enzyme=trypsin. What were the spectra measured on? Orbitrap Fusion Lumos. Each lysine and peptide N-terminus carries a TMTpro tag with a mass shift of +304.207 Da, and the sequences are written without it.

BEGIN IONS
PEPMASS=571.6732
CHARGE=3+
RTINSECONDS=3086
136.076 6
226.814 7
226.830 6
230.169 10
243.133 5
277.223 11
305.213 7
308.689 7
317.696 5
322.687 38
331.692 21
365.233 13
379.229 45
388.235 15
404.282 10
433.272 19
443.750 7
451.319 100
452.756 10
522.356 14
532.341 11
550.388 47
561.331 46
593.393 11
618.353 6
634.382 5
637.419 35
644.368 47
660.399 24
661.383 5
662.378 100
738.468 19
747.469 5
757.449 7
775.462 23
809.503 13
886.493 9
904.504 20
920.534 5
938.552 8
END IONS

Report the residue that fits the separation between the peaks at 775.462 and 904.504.
Observed difference: 129.042. Matching residue: glutamate (E). Residue mass: 129.043.

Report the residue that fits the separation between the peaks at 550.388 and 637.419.
Here the gap is 87.031, a match for serine (S) with its residue mass of 87.032.

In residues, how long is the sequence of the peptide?
A total of 11 residues.

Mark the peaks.
ion	m/z
IE internal	243.133
intact tag	305.213
b2	433.272
y1	451.319
y2	550.388
b3	561.331
a4	634.382
y3	637.419
b4-H2O	644.368
b4	662.378
y4	738.468
a5	747.469
b5-H2O	757.449
b5	775.462
y5	809.503
b6-H2O	886.493
b6	904.504
y6-H2O	920.534
y6	938.552

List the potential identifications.
GAQTIEATSVK - 99%

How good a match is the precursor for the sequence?
Calc. m/z 571.6728, error +0.7 ppm.